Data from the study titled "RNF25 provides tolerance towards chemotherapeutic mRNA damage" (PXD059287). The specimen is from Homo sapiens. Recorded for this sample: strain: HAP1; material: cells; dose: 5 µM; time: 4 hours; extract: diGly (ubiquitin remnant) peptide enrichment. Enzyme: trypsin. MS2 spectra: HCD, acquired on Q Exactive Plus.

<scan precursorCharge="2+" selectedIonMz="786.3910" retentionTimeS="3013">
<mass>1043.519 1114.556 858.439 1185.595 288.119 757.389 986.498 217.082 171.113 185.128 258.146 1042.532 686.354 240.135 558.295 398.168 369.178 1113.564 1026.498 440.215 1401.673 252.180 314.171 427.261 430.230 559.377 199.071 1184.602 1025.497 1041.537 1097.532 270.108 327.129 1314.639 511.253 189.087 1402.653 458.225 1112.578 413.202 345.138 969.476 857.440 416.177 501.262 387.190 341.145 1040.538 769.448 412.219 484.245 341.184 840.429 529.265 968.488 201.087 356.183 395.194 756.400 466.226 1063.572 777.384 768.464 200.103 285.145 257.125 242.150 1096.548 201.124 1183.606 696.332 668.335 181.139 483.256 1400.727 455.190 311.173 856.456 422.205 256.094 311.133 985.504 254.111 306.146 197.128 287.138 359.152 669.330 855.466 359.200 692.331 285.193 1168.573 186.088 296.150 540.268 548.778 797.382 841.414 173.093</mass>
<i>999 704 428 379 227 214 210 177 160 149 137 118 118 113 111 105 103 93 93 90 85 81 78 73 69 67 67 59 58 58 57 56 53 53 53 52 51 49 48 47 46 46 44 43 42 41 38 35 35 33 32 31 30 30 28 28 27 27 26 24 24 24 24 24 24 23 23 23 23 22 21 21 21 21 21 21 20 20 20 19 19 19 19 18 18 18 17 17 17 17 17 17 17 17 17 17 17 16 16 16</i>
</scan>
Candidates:
- GLSEAAGQTAQMLER[Label:13C(6)15N(4)] | 99%
Modified residues: a heavy SILAC label on R15
Calculated mass: 1570.7649 Da
Intensity explained: 74%
Cleavages seen: 12 of 14
Protein match: Chromosome-associated kinesin KIF4A (KIF4A, O95239)
Organism: Homo sapiens
Observed mass: 1570.767 Da
Ions assigned: 171.113 [b2], 173.093 [int(TA)], 185.128 [y1], 186.088 [int(GQ)], 189.087 [int(SE-CO)], 199.071 [int(SE-H2O)], 200.103 [int(AQ)], 201.087 [int(EA)], 201.124 [int(LS)], 217.082 [int(SE)], 240.135 [b3-H2O], 257.125 [int(AGQ)], 258.146 [b3], 270.108 [int(SEA-H2O)], 288.119 [int(SEA)], 314.171 [y2], 369.178 [b4-H2O], 387.190 [b4], 430.230 [a5], 440.215 [b5-H2O], 458.225 [b5], 511.253 [b6-H2O], 529.265 [b6], 548.778 [y10-H2O²⁺], 558.295 [y4], 669.330 [y5-NH3], 686.354 [y5], 692.331 [y13-H2O²⁺], 696.332 [b8-H2O], 757.389 [y6], 777.384 [precursor-H2O²⁺], 797.382 [b9-H2O], 840.429 [y7-H2O], 841.414 [y7-NH3], 858.439 [y7], 968.488 [y8-H2O], 969.476 [y8-NH3], 986.498 [y8], 1026.498 [y9-NH3], 1043.519 [y9], 1096.548 [y10-H2O], 1097.532 [y10-NH3], 1114.556 [y10], 1168.573 [y11-NH3], 1185.595 [y11], 1314.639 [y12], 1401.673 [y13]